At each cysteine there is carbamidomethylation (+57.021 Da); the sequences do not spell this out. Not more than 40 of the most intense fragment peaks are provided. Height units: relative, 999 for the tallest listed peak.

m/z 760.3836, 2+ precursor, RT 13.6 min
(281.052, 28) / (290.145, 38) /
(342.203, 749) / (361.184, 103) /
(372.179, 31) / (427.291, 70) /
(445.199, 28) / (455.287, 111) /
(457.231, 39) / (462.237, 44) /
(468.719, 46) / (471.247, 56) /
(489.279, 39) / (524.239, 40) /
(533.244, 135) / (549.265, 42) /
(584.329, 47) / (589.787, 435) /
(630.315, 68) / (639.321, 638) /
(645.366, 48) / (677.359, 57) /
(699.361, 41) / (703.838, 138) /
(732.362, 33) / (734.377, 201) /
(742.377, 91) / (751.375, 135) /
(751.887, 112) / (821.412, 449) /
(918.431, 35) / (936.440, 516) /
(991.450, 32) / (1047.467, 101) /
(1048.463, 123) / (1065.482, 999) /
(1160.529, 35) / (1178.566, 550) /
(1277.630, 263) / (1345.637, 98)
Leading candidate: LEVIEDSGSTKADR, 99%
Precursor mass error: +0.1 ppm
Matched intensity: 91%
Protein's organism: Myxococcus xanthus
Observed mass: 1518.753 Da
Peak annotations:
290.15	y2
361.18	y3
489.28	y4
677.36	y6
734.38	y7
821.41	y8
936.44	y9
468.72	y9++
1065.48	y10
533.24	y10++
1178.57	y11
589.79	y11++
1277.63	y12
639.32	y12++
703.84	y13++
342.20	b3
455.29	b4
584.33	b5
699.36	b6
918.43	y9-H2O
1047.47	y10-H2O
1048.46	y10-NH3
524.24	y10-H2O++
630.32	y12-H2O++
427.29	a4
751.38	precursor-H2O++
457.23	int VIED
471.25	int EVIE

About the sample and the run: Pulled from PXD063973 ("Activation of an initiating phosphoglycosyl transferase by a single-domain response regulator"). The sample derives from Myxococcus xanthus DK 1622. Enzyme used for proteolysis: trypsin. Measured on Orbitrap Exploris 480 (HCD).